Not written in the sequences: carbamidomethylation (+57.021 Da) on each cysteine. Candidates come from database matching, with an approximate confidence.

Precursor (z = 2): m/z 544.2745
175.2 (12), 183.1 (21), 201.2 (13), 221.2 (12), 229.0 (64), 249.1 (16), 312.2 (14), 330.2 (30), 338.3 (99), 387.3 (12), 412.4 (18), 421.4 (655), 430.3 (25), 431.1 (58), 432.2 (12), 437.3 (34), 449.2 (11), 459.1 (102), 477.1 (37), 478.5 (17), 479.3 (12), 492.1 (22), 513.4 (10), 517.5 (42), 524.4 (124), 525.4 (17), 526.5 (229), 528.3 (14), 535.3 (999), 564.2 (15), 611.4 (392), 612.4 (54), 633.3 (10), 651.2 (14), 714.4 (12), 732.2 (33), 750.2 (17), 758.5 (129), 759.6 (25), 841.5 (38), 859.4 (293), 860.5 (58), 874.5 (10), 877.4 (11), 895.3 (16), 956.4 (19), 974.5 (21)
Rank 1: LDTFSSVYR (0.99)
Chemical formula: C49H74N12O16
Calculated mass: 1086.5346 Da
Error: -0.1 ppm
Intensity explained: 83%
Bonds covered: 7 of 8
Organism: Oryza sativa
Matched peaks:
- 229.0: b2
- 330.2: b3
- 338.3: y2
- 421.4: y7-H2O^2+
- 430.3: y7^2+
- 437.3: y3
- 459.1: b4-H2O
- 477.1: b4
- 524.4: y4
- 525.4: y4 isotope
- 535.3: precursor-H2O^2+
- 611.4: y5
- 612.4: y5 isotope
- 732.2: b7-H2O
- 758.5: y6
- 759.6: y6 isotope
- 841.5: y7-H2O
- 859.4: y7
- 860.5: y7 isotope
- 974.5: y8

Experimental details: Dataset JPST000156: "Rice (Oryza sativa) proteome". Species: Oryza sativa. Conditions of this sample: material: undifferentiated cultured cells; extract: tryptic digest. Proteins were subjected to digestion with trypsin. Instrument = LTQ Orbitrap. MS2 resolution: low (0.5 m/z tolerance).